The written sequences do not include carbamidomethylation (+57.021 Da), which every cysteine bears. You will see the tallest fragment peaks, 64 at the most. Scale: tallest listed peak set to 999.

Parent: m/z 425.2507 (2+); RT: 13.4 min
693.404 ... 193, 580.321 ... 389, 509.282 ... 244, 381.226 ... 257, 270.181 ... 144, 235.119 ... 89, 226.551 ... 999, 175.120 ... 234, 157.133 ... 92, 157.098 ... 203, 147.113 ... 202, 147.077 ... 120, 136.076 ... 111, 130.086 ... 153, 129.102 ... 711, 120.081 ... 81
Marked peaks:
- a2, 129.102
- y6, 580.321
- y3, 381.226
- y5, 509.282
- b2, 157.098
- y1, 147.113
- y7, 693.404
- y1-NH3, 130.086
- b3, 270.181
- internal PH, 235.119
Leading candidate: GVLAGAPHK, almost certain, 99%
Elemental formula: C38H64N12O10
Theoretical neutral mass: 848.4868 Da
Explained intensity: 61%
Bonds covered: 5 of 8
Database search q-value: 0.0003
Protein: Pre-mRNA-splicing factor RSE1 (FOMPIDRAFT_95487, S8EML1)
Residues: 1075-1083
Precursor neutral mass: 848.487 Da

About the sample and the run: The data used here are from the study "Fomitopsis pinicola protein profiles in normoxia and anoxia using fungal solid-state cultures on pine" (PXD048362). Sample species: Fomitopsis pinicola. Protein digestion was performed with trypsin. Acquisition was done on Orbitrap Exploris 480.